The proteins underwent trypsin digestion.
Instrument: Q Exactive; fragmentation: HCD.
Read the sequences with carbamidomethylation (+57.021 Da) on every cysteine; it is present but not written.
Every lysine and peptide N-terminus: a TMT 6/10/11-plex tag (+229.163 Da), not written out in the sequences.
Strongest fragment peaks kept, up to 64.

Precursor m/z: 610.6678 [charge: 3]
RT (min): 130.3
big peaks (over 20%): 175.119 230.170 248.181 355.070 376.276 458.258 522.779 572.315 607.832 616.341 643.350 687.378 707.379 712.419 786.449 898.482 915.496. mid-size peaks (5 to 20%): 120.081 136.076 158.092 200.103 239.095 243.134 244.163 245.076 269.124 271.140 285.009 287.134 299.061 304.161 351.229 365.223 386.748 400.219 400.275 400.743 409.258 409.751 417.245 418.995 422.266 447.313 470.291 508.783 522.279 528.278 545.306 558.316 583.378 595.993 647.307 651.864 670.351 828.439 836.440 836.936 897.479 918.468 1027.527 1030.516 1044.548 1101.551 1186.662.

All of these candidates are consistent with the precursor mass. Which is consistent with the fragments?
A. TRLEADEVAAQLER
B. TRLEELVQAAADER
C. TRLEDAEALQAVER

Pick A, TRLEADEVAAQLER. The counts of b and y ions that match are 20 for A, 6 for B and 11 for C.

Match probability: 99%
Fragment ions: b(6)^2+ = 458.258, y(1) = 175.119, b(7)^2+ = 522.779, y(6) = 687.378, b(9)^2+ = 607.832, intact tag = 230.170, b(8)^2+ = 572.315, precursor^2+ = 915.496, y(5) = 616.341, b(10)^2+ = 643.350, b(4)-NH3 = 712.419, y(7) = 786.449, b(6)-NH3 = 898.482, b(11)^2+ = 707.379, b(7) = 1044.548, b(4)^2+ = 365.223, b(2)-NH3 = 470.291, y(1)-NH3 = 158.092, b(3)-NH3 = 583.378, b(7)-NH3 = 1027.527, y(10) = 1101.551, y(4) = 545.306, y(3)-NH3 = 400.219, b(2)^2+ = 244.163, b(13)^2+ = 828.439, int AAQ = 271.140, y(3) = 417.245, y(2) = 304.161, y(4)-NH3 = 528.278, int AQ = 200.103, int DE = 245.076, int LE = 243.134, y(2)-NH3 = 287.134, b(5)^2+ = 400.743, y(8)-H2O = 897.479, y(9) = 1030.516, y(6)-NH3 = 670.351